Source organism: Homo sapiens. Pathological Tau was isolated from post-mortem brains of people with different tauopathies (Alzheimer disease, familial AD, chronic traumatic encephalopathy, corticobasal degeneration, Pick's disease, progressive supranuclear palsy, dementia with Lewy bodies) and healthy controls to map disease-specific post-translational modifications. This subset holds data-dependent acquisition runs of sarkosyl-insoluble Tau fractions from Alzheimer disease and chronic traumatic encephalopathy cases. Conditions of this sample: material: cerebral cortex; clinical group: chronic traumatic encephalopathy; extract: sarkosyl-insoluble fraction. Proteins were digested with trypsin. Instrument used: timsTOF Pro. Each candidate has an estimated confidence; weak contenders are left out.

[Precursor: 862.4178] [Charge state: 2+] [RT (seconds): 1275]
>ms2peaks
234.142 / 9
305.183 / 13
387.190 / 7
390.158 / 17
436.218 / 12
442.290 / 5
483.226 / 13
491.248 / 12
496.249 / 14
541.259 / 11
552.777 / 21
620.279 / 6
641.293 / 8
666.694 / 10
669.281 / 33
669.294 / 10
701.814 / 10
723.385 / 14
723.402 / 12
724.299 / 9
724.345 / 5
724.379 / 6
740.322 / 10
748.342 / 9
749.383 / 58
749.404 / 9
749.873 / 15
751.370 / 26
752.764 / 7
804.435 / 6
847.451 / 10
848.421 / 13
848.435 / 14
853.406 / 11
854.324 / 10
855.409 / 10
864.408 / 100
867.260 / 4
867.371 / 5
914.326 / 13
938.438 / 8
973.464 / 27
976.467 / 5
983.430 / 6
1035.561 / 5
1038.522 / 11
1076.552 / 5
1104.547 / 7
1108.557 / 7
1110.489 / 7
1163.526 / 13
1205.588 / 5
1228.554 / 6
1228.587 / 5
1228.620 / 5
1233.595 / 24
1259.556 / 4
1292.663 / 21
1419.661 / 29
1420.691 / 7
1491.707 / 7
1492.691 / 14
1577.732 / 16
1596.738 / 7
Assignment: (pyro)-EDLRPSAPQQEGEASK
Assignment confidence: leaning, 65%
Observed mass: 1722.821 Da
Peaks accounted for:
234.142: y2
305.183: y3
491.248: y5
496.249: b4
552.777: b10²⁺
620.279: y6
669.281: int(PQQEGE)
701.814: b13-NH3²⁺
723.385: a7
748.342: y7
749.383: y14²⁺
751.370: b7
848.421: b8
853.406: precursor-H2O²⁺
973.464: y9
976.467: b9
1076.552: a10
1104.547: b10
1205.588: a11
1228.587: y12
1233.595: b11
1419.661: b13
1577.732: b15